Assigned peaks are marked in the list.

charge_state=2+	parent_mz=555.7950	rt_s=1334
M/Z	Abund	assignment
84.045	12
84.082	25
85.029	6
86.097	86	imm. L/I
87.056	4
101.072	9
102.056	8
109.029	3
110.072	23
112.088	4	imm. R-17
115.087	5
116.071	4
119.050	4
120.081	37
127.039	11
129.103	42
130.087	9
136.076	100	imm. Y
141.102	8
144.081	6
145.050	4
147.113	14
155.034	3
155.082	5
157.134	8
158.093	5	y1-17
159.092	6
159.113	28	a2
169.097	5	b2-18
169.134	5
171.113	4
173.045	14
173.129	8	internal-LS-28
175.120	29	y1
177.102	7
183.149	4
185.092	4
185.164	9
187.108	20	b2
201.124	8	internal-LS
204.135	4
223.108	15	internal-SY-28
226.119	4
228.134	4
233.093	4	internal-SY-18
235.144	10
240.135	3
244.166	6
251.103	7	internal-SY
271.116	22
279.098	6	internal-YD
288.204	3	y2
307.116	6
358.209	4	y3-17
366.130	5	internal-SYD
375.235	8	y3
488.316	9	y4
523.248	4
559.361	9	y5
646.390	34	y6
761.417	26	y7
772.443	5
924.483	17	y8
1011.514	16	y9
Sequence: VSYDSALSLR
Confidence: confident
Chemical formula: C48H79N13O17 | Mass error: +3.4 ppm | Backbone bonds with an ion: 9 of 9 | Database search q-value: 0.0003 | Protein: Putative Molybdate ABC transporter, periplasmic binding protein (NITMOv2_1526, A0A0K2GAG1) | Location: 77-86 | Species: Nitrospira moscoviensis | Order not fixed by the main ion series: none

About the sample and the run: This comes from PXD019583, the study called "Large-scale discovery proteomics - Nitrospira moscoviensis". The sample material stems from Nitrospira moscoviensis. Recorded for this sample: strain: M-1; genome: NZ_CP011801.1; material: cells; medium: NOB mineral salts medium with nitrite; setting: membrane bioreactor, steady state; extract: membrane protein fraction (DDM solubilised). Cleavage enzyme: trypsin. Acquisition instrument: Q Exactive.